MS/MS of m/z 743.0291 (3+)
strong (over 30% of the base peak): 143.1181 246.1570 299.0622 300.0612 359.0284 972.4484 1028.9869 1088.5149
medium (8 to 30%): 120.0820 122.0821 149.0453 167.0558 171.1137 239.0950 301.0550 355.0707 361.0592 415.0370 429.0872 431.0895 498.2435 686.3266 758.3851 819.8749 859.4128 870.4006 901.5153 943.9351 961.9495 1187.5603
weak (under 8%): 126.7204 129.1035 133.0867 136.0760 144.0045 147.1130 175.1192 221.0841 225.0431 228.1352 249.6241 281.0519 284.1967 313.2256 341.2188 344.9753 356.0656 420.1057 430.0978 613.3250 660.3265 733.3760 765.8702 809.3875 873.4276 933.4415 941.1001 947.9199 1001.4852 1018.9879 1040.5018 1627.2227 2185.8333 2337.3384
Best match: GILGFTSDQVVSQDFLHDAR with a sodium ion in place of a proton (+21.982 Da) (unlocalised) - 90%
Neutral mass: 2226.065 Da
Labelled peaks: 972.4484: y17 2+ | 1028.9869: y18 2+ | 143.1181: a2 | 1088.5149: y9 | 246.1570: y2 | 870.4006: y15 2+ | 943.9351: y16 2+ | 171.1137: b2 | 686.3266: y18 3+ | 498.2435: y4 | 120.0820: immonium F | 758.3851: y6 | 819.8749: y14 2+ | 1001.4852: y8 | 1040.5018: b10 | 873.4276: y7 | 284.1967: b3 | 175.1192: y1 | 228.1352: internal QV | 313.2256: a4 | 249.6241: y4 2+ | 341.2188: b4

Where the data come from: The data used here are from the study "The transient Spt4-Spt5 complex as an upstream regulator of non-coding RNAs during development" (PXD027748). Taxon: Paramecium tetraurelia. Recorded for this sample: material: whole-cell extract; time: beginning of sexual cycle (meiosis); medium: WGP medium, then starved; extract: anti-FLAG immunoprecipitate. Enzymatic digestion was performed using trypsin. Measurements were performed with Q Exactive as the instrument.